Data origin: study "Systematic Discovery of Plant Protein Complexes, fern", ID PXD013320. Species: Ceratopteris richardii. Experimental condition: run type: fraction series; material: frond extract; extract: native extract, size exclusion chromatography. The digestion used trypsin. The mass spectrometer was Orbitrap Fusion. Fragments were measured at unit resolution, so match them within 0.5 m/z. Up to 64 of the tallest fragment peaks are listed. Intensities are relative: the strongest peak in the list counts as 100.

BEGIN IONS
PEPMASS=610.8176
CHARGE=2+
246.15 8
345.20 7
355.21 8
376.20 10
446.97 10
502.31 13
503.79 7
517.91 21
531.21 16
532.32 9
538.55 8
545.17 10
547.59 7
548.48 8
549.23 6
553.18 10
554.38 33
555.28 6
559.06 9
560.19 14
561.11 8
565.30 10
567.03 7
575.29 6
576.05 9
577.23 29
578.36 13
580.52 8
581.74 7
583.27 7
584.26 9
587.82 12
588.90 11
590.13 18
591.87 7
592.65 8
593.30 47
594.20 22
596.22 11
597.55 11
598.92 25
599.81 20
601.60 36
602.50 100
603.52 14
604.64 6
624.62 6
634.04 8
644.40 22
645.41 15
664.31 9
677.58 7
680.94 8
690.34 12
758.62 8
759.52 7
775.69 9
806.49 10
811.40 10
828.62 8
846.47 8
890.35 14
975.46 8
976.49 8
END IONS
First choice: GEYNLLDAVAR
Confidence in the match: 0.99
Modified residues: none
Chemical formula: C53H85N15O18
Matched intensity: 22%
Bond coverage: 5 of 10
Precursor neutral mass: 1219.621 Da
What each peak is:
| m/z | ion |
|---|---|
| 601.60 | prec-H2O++ |
| 577.23 | b5 |
| 644.40 | y6 |
| 517.91 | y9++ |
| 531.21 | y5 |
| 560.19 | b5-NH3 |
| 578.36 | b5 13C |
| 690.34 | b6 |
| 975.46 | b9 |
| 246.15 | y2 |
| 345.20 | y3 |